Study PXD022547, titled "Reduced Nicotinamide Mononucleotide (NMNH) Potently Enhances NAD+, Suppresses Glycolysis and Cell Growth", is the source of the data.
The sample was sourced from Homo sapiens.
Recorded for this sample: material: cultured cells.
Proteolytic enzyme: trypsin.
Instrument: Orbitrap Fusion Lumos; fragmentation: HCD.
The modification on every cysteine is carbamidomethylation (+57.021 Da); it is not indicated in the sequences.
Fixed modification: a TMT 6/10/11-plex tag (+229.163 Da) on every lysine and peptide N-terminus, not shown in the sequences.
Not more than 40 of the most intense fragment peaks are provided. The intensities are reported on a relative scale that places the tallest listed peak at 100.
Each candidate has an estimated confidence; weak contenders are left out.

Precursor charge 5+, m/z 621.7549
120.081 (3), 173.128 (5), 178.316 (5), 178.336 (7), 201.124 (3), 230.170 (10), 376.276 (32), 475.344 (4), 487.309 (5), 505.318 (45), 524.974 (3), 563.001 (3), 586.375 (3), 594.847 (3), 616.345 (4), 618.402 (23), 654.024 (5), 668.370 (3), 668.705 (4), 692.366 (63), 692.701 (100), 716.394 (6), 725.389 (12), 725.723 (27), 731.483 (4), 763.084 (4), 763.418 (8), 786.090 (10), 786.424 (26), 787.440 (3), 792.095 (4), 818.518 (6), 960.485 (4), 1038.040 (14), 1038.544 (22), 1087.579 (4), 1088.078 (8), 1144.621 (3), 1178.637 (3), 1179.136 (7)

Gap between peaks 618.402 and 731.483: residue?
Measured gap 113.081 versus residue mass 113.084: a match to leucine or isoleucine (L/I).

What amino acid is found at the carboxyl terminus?
K (lysine).

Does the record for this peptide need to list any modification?
The answer is no.

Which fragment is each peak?
376.276 [y1+ +K], 505.318 [y2+ +E], 618.402 [y3+ +L], 731.483 [y4+ +L], 818.518 [y5+ +S], 716.394 [y16+++], 594.847 [b6++], 524.974 [b9+++ +LRD], 654.024 [b12+++ +ICN], 1038.040 [b13++ +D], 692.366 [b13+++], 1087.579 [b14++ +V], 725.389 [b14+++], 763.084 [b15+++ +L], 792.095 [b16+++ +S], 487.309 [y2-H2O+], 1178.637 [b16-H2O++], 173.128 [internal-LS-CO], 201.124 [internal-LS], 230.170 [intact tag], 692.701 [b13+++ iso1], 725.723 [b14+++ iso1], 763.418 [b15+++ iso1], 1038.544 [b13++ iso1], 1088.078 [b14++ iso1], 1179.136 [b16-H2O++ iso1]

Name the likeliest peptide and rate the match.
EKIETELRDICNDVLSLLEK (prob. 99%)